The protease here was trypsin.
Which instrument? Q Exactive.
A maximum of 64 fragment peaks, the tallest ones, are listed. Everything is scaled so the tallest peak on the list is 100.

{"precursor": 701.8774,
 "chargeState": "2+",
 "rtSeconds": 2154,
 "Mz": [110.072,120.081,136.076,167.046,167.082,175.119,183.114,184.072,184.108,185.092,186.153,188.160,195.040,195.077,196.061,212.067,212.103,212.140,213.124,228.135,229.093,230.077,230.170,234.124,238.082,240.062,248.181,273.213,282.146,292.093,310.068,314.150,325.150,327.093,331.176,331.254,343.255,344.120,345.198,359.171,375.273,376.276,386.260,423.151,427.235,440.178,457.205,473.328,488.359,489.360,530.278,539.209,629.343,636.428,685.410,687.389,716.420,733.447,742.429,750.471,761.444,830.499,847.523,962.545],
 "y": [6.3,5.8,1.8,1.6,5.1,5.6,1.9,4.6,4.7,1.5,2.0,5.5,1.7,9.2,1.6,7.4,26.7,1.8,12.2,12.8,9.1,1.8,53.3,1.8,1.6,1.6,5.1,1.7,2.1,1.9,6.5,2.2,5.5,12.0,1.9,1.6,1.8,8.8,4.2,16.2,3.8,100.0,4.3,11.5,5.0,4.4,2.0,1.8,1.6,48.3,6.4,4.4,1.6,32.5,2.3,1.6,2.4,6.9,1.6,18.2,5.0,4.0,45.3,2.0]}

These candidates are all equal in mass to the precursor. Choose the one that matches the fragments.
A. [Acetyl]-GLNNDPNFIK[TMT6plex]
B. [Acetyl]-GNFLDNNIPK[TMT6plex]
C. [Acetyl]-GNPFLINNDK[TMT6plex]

A, namely [Acetyl]-GLNNDPNFIK[TMT6plex]. How many b and y ions match? 7 for A, 2 for B and 1 for C.

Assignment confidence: firm
Assignments:
immonium F	120.081
int(PN-28)	184.108
int(PN)	212.103
b2	213.124
int(LN)	228.135
int(NN)	229.093
int(ND)	230.077
whole tag	230.170
int(NND)	344.120
int(PNF)	359.171
y1	376.276
int(LNND)	457.205
y2	489.360
b5-17	539.209
y3	636.428
y4-17	733.447
y4	750.471
y5-17	830.499
y5	847.523
y6	962.545